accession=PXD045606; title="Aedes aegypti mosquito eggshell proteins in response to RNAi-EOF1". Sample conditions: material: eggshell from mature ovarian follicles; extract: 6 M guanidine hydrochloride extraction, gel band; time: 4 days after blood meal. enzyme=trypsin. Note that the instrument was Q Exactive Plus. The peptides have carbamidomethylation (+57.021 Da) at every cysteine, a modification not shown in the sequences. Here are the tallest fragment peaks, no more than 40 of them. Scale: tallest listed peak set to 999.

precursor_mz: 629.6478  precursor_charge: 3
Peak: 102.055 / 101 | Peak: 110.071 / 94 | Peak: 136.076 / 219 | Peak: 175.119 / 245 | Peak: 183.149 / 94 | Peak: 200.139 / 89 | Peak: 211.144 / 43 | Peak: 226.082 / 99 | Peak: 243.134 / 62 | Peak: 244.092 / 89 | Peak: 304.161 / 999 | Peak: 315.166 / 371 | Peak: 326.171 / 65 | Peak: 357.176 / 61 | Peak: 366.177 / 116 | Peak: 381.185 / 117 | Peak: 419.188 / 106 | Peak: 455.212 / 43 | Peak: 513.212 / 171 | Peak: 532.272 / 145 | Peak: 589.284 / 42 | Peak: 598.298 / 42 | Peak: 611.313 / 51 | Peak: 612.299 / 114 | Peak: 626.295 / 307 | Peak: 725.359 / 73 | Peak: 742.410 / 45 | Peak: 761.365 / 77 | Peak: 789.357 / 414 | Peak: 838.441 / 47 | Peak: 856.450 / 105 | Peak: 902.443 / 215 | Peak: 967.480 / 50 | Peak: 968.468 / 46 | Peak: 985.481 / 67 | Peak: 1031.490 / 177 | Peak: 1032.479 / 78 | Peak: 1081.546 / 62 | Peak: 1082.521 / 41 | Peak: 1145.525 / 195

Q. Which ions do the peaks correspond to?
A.
mz,ion
175.12,y(1)
304.16,y(2)
419.19,y(3)
532.27,y(4)
315.17,y(5)++
742.41,y(6)
856.45,y(7)
366.18,b(3)
513.21,b(4)
626.30,b(5)
789.36,b(6)
902.44,b(7)
1031.49,b(8)
1145.53,b(9)
611.31,y(5)-H2O
612.30,y(5)-NH3
838.44,y(7)-H2O
967.48,y(8)-H2O
968.47,y(8)-NH3
1081.55,y(9)-NH3
725.36,b(6)-CH4SO
598.30,a(5)
761.37,a(6)
183.15,int IP-CO
211.14,int IP
226.08,int EN-H2O
243.13,int IE
244.09,int EN
326.17,int PLD
357.18,int IEN
455.21,int PLDE
102.06,immonium E
110.07,immonium H
136.08,immonium Y

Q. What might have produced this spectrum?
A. DLHM[Oxidation]LYIENIPLDER
Estimated probability: 99%

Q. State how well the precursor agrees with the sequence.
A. The expected m/z is 629.6487, making the error -1.5 ppm.

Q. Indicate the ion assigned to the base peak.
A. m/z 304.161 is assigned as y(2), that is, the last 2 residues (ER), charge 1+.

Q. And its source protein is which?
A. Uncharacterized protein (110678777, A0A6I8U4P4), residues 1621 to 1635; the same sequence is also encoded elsewhere (other genes: 1).